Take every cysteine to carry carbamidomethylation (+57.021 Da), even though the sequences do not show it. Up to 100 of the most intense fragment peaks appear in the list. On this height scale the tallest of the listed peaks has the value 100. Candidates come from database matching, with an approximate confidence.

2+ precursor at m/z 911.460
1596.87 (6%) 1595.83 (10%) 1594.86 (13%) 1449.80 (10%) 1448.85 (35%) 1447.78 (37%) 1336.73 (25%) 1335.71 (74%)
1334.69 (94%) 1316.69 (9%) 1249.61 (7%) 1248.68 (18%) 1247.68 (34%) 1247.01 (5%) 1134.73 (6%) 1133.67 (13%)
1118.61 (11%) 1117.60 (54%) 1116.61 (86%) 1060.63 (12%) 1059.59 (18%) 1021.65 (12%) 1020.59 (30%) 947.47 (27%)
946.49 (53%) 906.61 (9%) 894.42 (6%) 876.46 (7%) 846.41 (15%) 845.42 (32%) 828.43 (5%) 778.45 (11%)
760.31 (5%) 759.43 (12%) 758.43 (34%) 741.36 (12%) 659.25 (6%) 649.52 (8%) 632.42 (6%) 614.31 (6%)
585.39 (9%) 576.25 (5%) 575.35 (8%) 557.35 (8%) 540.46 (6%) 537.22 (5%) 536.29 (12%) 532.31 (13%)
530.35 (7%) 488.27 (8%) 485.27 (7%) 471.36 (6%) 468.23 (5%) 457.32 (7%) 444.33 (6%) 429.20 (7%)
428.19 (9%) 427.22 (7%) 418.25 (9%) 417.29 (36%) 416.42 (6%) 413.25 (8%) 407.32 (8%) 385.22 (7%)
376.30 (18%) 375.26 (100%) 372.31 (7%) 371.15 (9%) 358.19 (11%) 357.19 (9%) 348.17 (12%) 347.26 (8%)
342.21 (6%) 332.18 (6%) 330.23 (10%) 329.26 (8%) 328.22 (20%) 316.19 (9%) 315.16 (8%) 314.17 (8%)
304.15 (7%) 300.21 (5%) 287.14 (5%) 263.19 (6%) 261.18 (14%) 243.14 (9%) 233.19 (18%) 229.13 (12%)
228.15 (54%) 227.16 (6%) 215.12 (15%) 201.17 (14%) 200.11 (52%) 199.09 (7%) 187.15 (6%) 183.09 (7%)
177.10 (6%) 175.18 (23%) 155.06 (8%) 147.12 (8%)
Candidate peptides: {"NLFISMGLTSPEDLER": "very high"}
Modified residues: none
Theoretical neutral mass: 1820.8978 Da
Explained intensity: 67%
From protein: REH2 DRSM domain-containing protein (Tb03.26J7.370, Q580M1)
Residues: 1426-1441
Assigned peaks:
175.18	y_1
304.15	y_2
417.29	y_3
532.31	y_4
758.43	y_6
845.42	y_7
946.49	y_8
1059.59	y_9
530.35	y_9++
1116.61	y_10
1247.68	y_11
1334.69	y_12
1447.78	y_13
1594.86	y_14
228.15	b_2
375.26	b_3
488.27	b_4
575.35	b_5
876.46	b_8
287.14	y_2-NH3
741.36	y_6-NH3
828.43	y_7-NH3
1316.69	y_12-H2O
357.19	b_3-H2O
358.19	b_3-NH3
471.36	b_4-NH3
557.35	b_5-H2O
200.11	a_2
347.26	a_3
1133.67	a_11
376.30	b_3 isotope
418.25	y_3 isotope
759.43	y_6 isotope
846.41	y_7 isotope
947.47	y_8 isotope
1060.63	y_9 isotope
1117.60	y_10 isotope
1248.68	y_11 isotope
1335.71	y_12 isotope
1448.85	y_13 isotope
1595.83	y_14 isotope

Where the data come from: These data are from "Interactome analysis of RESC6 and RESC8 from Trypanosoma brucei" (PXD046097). The analysed material came from Trypanosoma brucei. Conditions of this sample: strain: procyclic form 29-13; material: mitochondrial extract; extract: streptavidin pulldown of biotinylated proteins; genotype: RESC8-TurboID, RESC14 RNAi. The proteins had been digested by trypsin. Peptides were fragmented with HCD and the spectra were recorded on Orbitrap Fusion Lumos. Fragments were measured at unit resolution, so match them within 0.5 m/z.